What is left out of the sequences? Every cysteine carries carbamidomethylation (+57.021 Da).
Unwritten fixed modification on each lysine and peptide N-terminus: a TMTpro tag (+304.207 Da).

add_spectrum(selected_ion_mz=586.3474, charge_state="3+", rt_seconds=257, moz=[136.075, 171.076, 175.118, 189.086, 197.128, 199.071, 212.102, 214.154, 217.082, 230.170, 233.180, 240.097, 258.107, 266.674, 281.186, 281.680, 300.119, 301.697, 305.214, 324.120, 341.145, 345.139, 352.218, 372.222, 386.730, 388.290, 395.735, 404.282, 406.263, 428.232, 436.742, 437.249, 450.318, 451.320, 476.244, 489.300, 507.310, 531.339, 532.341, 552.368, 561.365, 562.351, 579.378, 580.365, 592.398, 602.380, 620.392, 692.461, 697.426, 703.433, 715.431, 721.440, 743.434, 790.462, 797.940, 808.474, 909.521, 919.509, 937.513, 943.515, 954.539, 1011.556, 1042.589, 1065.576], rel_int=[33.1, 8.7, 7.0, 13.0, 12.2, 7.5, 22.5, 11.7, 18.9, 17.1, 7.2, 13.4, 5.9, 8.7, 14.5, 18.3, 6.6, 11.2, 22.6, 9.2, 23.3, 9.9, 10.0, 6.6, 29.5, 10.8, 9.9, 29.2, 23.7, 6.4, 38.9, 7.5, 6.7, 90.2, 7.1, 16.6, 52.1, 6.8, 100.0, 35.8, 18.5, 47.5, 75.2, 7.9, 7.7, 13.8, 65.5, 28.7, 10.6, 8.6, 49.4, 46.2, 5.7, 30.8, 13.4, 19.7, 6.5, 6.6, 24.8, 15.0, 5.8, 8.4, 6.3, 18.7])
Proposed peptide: TTLTSEQIQK (high)
PTMs: only the fixed ones; Formula: C64[13C]14H135N15[15N]4O25; Theoretical neutral mass: 1756.0228 Da; Explained intensity: 54%; Backbone bonds with an ion: 9 of 9; Organism: Homo sapiens
Peak labels: y1 +K = 451.320; y2 +Q = 579.378; y3 +I = 692.461; b1 +T = 406.263; b2 +T = 507.310; b3 +L = 620.392; b4 +T = 721.440; b5 +S = 808.474; b6 +E = 937.513; b7 +Q = 1065.576; y2-H2O = 561.365; y2-NH3 = 562.351; y2-NH3^2+ = 281.680; b2-H2O = 489.300; b3-H2O = 602.380; b4-H2O = 703.433; b5-H2O = 790.462; b6-H2O = 919.509; a3 = 592.398; a6 = 909.521; TS-H2O internal = 171.076; TS internal = 189.086; SE-H2O internal = 199.071; SE internal = 217.082; EQ-H2O internal = 240.097; EQ internal = 258.107; SEQ internal = 345.139; cleaved tag = 305.214

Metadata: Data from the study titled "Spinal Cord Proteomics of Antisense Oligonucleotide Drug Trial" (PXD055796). Organism: Homo sapiens. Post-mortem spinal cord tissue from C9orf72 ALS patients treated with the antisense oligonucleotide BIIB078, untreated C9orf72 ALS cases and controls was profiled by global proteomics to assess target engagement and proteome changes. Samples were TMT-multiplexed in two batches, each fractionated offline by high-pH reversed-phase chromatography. The sample: run type: fraction series; material: spinal cord tissue; extract: high-pH reversed-phase peptide fraction; fraction: 86. The peptides result from digestion with trypsin. Tandem mass spectra were obtained on Orbitrap Astral by means of HCD fragmentation.